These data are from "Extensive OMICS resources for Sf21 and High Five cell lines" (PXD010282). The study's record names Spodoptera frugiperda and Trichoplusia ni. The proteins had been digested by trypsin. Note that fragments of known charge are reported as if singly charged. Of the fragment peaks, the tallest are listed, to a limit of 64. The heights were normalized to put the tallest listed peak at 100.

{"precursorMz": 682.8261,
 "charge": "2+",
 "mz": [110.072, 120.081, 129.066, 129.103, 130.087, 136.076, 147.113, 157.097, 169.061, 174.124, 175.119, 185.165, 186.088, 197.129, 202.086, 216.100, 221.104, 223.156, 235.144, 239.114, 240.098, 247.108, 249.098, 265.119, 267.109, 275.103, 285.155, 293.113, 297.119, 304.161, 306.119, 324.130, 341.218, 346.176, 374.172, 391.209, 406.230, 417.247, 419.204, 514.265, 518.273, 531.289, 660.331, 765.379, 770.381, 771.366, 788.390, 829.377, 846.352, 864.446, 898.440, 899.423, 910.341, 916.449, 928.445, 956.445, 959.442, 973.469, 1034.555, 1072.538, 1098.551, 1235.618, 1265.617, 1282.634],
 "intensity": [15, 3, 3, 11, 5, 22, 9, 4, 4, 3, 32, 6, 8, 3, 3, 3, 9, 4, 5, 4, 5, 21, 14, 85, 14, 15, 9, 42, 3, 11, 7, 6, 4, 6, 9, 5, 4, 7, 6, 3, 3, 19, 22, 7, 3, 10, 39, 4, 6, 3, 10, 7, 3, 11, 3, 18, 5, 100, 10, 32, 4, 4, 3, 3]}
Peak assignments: 129.103 [int VG-CO] | 136.076 [imm(Y)] | 157.097 [int VG] | 175.119 [y1] | 186.088 [int GQ] | 265.119 [a2] | 275.103 [b2-H2O] | 285.155 [int VGQ] | 293.113 [b2] | 304.161 [y2] | 374.172 [b3-H2O] | 417.247 [y3] | 514.265 [y4-NH3] | 531.289 [y4] | 660.331 [y5] | 770.381 [y6-H2O] | 771.366 [y6-NH3] | 788.390 [y6] | 898.440 [y7-H2O] | 899.423 [y7-NH3] | 916.449 [y7] | 956.445 [y8-NH3] | 973.469 [y8] | 1072.538 [y9]
Proposed peptide: EYVGQQENLER
How sure: 99%
Also possible: none close
Calculated mass: 1363.6368 Da
Mass error: +0.6 ppm
Share of listed intensity explained: 69%
Backbone bonds with an ion: 9 of 10